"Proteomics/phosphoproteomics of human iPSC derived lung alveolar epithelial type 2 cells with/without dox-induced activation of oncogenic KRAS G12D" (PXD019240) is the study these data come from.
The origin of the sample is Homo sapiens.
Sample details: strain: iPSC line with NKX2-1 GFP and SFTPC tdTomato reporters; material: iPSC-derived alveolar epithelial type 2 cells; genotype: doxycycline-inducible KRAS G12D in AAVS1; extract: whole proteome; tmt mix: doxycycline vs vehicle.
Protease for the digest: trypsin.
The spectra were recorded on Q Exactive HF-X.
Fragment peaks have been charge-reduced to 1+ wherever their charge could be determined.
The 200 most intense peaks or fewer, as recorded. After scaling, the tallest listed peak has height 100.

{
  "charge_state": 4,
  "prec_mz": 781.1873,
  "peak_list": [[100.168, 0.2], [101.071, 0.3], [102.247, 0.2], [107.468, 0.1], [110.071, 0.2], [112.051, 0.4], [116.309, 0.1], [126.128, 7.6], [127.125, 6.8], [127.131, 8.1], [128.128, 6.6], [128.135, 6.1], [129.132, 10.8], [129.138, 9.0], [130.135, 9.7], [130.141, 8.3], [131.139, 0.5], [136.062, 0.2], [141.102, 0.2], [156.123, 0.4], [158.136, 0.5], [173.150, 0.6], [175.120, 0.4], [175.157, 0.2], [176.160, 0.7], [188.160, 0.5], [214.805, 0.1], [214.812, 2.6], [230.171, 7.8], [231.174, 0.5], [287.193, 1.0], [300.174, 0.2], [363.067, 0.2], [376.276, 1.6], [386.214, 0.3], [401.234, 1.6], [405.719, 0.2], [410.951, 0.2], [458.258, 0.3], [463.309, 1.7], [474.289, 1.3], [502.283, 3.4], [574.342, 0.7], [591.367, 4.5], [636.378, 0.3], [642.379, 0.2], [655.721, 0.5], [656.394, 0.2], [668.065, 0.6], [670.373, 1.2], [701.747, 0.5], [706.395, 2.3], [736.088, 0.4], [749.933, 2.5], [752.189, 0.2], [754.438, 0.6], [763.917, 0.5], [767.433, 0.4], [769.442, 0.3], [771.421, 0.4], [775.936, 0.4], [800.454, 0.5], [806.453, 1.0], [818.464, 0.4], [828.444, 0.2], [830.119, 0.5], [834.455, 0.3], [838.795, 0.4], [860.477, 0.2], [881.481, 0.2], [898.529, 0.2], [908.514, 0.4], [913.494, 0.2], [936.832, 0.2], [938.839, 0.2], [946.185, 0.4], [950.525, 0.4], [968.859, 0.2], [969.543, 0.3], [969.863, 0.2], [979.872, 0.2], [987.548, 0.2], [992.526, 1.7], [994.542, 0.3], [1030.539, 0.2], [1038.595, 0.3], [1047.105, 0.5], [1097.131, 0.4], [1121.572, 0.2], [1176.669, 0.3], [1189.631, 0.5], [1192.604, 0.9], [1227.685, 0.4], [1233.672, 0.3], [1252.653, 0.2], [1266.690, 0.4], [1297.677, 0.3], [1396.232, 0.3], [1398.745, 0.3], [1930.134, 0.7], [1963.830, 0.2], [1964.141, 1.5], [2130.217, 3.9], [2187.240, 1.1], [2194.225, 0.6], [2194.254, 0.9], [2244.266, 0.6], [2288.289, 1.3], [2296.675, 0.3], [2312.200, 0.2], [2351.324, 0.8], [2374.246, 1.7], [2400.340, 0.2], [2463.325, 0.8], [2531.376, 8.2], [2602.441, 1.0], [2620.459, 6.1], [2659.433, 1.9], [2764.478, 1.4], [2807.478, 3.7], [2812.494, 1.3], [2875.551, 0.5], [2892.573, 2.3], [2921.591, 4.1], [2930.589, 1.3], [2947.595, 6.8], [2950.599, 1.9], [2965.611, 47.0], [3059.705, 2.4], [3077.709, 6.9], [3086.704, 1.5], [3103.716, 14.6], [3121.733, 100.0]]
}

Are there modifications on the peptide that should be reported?
Yes - a TMT 6/10/11-plex tag on the N-terminus, a TMT 6/10/11-plex tag on K12, a TMT 6/10/11-plex tag on K13, deamidation on N19 and a TMT 6/10/11-plex tag on K22.

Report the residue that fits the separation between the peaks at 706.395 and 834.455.
It works out to 128.060, which fits glutamine (Q) (residue mass 128.059).

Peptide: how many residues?
22 residues.

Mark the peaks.
376.276,y1 +K[TMT6plex]
463.309,y2 +S
591.367,y3 +Q
706.395,y4 +N[Deamidated]
834.455,y5 +Q
992.526,y7 +GT
1121.572,y8 +E
1192.604,y9 +A
636.378,y11+++ +K[TMT6plex]K[TMT6plex]
1964.141,y12 +G
1097.131,y14++ +TQ
2351.324,y16 +GT
2620.459,y19 +PAT
287.193,b1 +[TMT6plex]-G
401.234,b2 +N
502.283,b3 +T
670.373,b5 +PA
771.421,b6 +T
828.444,b7 +G
1030.539,b9 +TT
1930.134,b13
2130.217,b15 +AE
2187.240,b16 +G
2288.289,b17 +T
2531.376,b19 +QN[Deamidated]
2659.433,b20 +Q
574.342,y3-NH3
2602.441,y19-H2O
474.289,a3
642.379,a5
800.454,a7
3121.733,prec
101.071,immonium Q
230.171,intact tag
126.128,tag reporter
127.125,tag reporter
127.131,tag reporter
128.128,tag reporter
128.135,tag reporter
129.132,tag reporter
129.138,tag reporter
130.135,tag reporter
130.141,tag reporter
131.139,tag reporter
231.174,intact tag isotope

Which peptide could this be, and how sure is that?
[TMT6plex]-GNTPATGTTQGK[TMT6plex]K[TMT6plex]AEGTQN[Deamidated]QSK[TMT6plex]
How sure: 99%